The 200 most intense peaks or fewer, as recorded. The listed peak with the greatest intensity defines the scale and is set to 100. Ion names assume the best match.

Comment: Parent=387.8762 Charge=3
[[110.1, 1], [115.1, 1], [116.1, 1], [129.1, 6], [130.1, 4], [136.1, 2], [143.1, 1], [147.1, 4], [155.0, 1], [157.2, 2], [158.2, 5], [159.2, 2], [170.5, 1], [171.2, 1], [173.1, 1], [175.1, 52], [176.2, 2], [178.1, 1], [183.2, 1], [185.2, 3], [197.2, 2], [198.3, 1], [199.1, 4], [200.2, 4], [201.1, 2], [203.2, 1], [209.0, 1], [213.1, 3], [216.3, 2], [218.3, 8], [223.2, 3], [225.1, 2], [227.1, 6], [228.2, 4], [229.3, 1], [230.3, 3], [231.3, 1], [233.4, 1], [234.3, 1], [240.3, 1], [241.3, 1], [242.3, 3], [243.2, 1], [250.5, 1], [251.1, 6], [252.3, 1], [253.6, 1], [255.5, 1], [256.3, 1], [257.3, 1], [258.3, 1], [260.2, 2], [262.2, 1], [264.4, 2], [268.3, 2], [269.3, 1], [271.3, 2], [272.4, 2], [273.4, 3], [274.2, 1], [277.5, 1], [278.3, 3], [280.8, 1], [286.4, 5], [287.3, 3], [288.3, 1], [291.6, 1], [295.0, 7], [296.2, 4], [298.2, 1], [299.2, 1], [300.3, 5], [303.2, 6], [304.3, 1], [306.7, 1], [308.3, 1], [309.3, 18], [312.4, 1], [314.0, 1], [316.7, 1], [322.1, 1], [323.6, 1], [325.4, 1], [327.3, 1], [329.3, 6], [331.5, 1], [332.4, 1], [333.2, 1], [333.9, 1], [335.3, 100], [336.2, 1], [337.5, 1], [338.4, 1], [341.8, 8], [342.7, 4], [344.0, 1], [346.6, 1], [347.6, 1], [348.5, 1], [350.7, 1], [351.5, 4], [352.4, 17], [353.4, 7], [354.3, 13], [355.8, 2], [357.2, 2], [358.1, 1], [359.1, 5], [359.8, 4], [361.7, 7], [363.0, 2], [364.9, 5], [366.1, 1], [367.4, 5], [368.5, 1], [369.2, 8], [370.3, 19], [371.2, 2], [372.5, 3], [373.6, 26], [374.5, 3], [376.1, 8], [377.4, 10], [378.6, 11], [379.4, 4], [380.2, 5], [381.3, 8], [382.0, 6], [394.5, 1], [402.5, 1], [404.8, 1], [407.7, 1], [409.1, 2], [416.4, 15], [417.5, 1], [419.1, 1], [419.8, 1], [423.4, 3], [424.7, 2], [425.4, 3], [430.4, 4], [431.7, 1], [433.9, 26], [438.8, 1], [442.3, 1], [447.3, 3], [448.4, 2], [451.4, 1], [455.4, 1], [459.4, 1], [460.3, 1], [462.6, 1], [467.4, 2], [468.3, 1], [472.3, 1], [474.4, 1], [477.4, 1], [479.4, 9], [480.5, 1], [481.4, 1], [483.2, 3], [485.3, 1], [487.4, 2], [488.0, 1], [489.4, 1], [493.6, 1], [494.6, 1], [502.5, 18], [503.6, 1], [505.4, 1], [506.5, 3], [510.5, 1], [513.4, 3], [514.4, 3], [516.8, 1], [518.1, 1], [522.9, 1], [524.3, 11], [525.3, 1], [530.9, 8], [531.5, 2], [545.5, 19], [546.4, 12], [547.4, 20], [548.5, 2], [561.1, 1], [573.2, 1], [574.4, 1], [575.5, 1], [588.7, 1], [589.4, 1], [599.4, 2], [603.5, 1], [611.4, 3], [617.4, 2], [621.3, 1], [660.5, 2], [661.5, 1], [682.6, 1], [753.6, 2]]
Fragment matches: y1 +R = 175.1 | y2 +Q = 303.2 | y3 +L = 416.4 | y4 +E = 545.5 | y6^2+ +AH = 377.4 | y7^2+ +L = 433.9 | y8^2+ +H = 502.5 | y8^3+ = 335.3 | y9^3+ +G = 354.3 | b6 = 617.4 | b6^2+ = 309.3 | b7^2+ +E = 373.6 | y3 isotope = 417.5
Ranked matches:
1. TGHLAHELQR: confident
Modified residues: none | Theoretical neutral mass: 1160.6051 Da | Share of listed intensity explained: 40% | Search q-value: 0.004 | Termini: one end was not made by the enzyme

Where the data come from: Source organism: Magallana gigas. Sample details: material: gill mitochondria. Digest: trypsin. Tandem mass spectra were obtained by CID. Fragments were measured at unit resolution, so match them within 0.5 m/z.